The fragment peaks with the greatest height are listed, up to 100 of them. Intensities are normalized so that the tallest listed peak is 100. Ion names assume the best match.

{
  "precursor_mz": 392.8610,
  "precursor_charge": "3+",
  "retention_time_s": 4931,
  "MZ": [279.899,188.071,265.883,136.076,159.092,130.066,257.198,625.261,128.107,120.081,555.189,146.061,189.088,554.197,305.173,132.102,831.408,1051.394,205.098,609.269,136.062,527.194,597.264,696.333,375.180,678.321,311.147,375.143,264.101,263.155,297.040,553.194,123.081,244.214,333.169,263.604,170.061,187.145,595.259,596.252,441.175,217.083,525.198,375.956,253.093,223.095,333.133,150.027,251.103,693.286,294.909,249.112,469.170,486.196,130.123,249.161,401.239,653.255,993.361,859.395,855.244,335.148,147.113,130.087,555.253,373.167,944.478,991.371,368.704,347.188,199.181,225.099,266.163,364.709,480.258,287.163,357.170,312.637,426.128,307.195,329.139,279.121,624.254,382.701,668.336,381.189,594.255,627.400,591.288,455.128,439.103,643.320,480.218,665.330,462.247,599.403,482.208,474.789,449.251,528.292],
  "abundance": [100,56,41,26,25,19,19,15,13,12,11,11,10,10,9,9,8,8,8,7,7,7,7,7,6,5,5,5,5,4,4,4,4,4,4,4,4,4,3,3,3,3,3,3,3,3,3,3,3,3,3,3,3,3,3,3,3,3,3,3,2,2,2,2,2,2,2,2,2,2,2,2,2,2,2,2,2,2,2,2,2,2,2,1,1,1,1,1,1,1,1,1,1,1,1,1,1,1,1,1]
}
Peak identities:
- 205.098: y1+
- 217.083: b2+
- 469.170: b4+
- 597.264: b5+
- 696.333: b6+
- 859.395: b7+
- 678.321: b6-H2O+
- 189.088: a2+
- 441.175: a4+
- 668.336: a6+
- 136.076: imm. Y
- 159.092: imm. W
Best hit: SEDHKVYIW
ID confidence: 99%
Chemical formula: C55H77N13O16; Calculated mass: 1175.5611 Da; Error: +0.0 ppm; Share of listed intensity explained: 16%; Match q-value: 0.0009; From protein: WD repeat-containing protein 26 (WDR26, Q9H7D7); Protein's organism: Homo sapiens; Observed mass: 1175.561 Da; Order not shown by the fragments: S1-E2, D3-H4

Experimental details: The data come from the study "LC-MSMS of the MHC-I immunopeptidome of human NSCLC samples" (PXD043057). The analysed material came from Homo sapiens. Prep note: protease digestion skipped. These spectra were measured on orbitrap.